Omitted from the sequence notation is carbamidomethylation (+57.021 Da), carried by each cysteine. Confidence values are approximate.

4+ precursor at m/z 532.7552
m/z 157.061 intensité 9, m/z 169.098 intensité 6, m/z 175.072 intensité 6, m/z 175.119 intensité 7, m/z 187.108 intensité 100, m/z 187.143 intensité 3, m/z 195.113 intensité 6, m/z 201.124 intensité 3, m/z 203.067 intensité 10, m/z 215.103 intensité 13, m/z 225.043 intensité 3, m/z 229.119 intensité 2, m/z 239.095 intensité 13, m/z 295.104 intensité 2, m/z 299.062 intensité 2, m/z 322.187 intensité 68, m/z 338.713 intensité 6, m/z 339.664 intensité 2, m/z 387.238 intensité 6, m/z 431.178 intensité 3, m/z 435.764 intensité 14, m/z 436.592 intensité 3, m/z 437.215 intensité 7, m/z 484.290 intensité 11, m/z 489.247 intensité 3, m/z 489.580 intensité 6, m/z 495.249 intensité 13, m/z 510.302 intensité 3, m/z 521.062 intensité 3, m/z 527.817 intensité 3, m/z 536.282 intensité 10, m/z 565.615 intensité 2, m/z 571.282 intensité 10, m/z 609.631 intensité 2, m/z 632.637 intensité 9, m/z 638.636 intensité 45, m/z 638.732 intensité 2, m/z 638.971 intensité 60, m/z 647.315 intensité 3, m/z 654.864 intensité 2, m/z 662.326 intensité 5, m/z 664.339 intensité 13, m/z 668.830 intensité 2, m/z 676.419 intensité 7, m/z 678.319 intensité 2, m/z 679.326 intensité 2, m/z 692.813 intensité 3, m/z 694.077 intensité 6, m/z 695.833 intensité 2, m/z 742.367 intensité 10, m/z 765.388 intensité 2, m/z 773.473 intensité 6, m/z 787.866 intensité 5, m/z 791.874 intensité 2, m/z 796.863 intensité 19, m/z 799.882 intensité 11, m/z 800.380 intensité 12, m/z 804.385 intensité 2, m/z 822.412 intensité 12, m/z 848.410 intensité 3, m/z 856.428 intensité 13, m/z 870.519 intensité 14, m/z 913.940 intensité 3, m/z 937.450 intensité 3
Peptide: DVSDLDFRDKDGTQVDFR
Match probability: 0.99
Alternatives: none in contention
Mods: none; Formula: C90H138N26O34; Mass error: +2.3 ppm; Bonds covered: 14 of 17; Species: Homo sapiens; Stretches of unproven order: D1-V2, R8-K10
Assigned peaks: 175.072 [int. SD-CO] | 175.119 [y1] | 187.108 [a2] | 201.124 [int. DL-CO] | 203.067 [int. SD] | 215.103 [b2] | 229.119 [int. DL] | 322.187 [y2] | 431.178 [int. SDLD] | 437.215 [y3] | 495.249 [y12+++] | 536.282 [y4] | 571.282 [y14+++] | 609.631 [y15+++] | 638.636 [y16+++] | 638.971 [y16+++ isotope] | 647.315 [y5-NH3] | 664.339 [y5] | 668.830 [y11++] | 742.367 [y12++] | 765.388 [y6] | 787.866 [b14-H2O++] | 796.863 [b14++] | 799.882 [y13++] | 800.380 [y13++ isotope] | 804.385 [y7-H2O] | 822.412 [y7] | 856.428 [y14++] | 913.940 [y15++] | 937.450 [y8]

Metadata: Species sampled: Homo sapiens. enzyme=trypsin. Fragmented by HCD.